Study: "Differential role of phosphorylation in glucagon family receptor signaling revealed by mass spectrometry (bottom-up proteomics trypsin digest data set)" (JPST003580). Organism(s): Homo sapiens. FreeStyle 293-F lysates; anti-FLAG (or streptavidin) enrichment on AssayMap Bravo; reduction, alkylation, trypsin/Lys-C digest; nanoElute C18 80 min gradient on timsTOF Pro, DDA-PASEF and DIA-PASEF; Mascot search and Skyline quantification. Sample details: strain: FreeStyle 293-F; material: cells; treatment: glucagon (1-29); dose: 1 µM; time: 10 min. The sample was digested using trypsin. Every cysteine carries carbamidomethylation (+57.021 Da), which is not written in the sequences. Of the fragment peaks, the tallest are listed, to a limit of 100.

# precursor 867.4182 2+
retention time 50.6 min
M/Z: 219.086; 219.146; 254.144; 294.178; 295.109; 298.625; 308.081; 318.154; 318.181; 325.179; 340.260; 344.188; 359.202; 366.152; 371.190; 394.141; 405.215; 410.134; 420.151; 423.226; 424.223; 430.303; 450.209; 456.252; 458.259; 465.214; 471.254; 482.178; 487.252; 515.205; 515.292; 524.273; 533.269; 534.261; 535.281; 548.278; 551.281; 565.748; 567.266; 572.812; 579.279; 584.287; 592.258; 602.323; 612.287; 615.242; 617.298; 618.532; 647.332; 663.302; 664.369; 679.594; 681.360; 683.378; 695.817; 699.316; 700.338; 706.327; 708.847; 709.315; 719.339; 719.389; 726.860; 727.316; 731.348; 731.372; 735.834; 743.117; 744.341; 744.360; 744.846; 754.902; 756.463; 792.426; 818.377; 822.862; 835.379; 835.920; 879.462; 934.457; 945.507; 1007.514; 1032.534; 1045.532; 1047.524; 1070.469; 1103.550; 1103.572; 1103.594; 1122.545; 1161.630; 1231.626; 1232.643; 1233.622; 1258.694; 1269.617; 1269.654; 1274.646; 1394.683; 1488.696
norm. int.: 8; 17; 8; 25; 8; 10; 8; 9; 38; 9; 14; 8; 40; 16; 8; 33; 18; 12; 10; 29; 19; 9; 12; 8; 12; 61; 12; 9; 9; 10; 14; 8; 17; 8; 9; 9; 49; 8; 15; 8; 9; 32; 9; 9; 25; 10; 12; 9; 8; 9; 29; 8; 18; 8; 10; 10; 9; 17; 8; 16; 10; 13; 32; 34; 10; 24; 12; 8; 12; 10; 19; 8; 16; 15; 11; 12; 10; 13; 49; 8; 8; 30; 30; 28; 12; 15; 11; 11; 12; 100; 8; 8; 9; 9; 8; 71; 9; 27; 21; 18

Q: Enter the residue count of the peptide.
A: 14 amino acid residues.

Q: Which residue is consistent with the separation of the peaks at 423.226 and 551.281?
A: The gap equals 128.055 and corresponds to glutamine (Q), which has a residue mass of 128.059.

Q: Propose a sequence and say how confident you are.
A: VFAM[Oxidation]FDQSQIQEFK (almost certain)

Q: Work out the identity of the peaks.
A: 294.18: y2, 423.23: y3, 551.28: y4, 664.37: y5, 792.43: y6, 879.46: y7, 1007.51: y8, 1122.55: y9, 1269.62: y10, 744.34: y12 2+, 318.18: b3, 465.21: b4, 612.29: b5, 727.32: b6, 1070.47: b9, 405.22: y3-H2O, 533.27: y4-H2O, 534.26: y4-NH3, 647.33: y5-NH3, 735.83: y12-NH3 2+, 709.32: b6-H2O, 219.15: a2, 699.32: a6, 366.15: int FAM[Oxidation], 371.19: int IQE, 744.85: y12 2+ isotope

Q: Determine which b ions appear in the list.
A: b3, b4, b5, b6 and b9.

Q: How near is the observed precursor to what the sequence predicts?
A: Theoretical m/z = 867.4138, thus error = +5.1 ppm.

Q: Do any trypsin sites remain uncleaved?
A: No missed sites.

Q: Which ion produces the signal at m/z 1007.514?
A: m/z 1007.514 = y8; the last 8 residues (QSQIQEFK), charge 1+.